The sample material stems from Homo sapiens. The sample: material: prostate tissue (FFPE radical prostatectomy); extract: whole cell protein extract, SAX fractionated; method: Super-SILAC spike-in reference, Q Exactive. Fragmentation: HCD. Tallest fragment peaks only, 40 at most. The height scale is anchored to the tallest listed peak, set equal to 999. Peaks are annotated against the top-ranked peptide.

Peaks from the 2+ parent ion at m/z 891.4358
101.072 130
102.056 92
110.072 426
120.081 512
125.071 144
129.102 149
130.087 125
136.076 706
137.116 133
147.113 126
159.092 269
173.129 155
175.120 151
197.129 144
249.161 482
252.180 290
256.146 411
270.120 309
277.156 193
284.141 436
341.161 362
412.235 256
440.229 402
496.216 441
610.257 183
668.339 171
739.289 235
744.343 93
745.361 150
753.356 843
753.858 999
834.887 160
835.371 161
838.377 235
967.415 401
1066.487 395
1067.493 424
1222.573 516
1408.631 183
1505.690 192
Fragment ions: y2 +HN (270.120), y4 +PE (496.216), y5 +N (610.257), y6 +E (739.289), y7 +V (838.377), y8 +E (967.415), y9 +V (1066.487), y11 +GV (1222.573), y12 +W (1408.631), y13 +P (1505.690), y13^2 (753.356), y14^2 +Y (834.887), b2 +LY (277.156), y13-H2O^2 (744.343), a2 (249.161), int PW-CO (256.146), int PW (284.141), int PWG (341.161), int PWGV (440.229), int PWGVVE (668.339), E immonium (102.056), H immonium (110.072), Y immonium (136.076), W immonium (159.092), y13^2+i (753.858), y9+i (1067.493)
ID: LYPWGVVEVENPEHN (confident, 99%)
Mods: none
Mass error: +8.4 ppm
Backbone bonds with an ion: 11 of 14
From protein: Septin-2 (SEPTIN2, Q15019)
Measured neutral mass: 1780.857 Da
Stretches of unproven order: G5-V6, P12-E13, H14-N15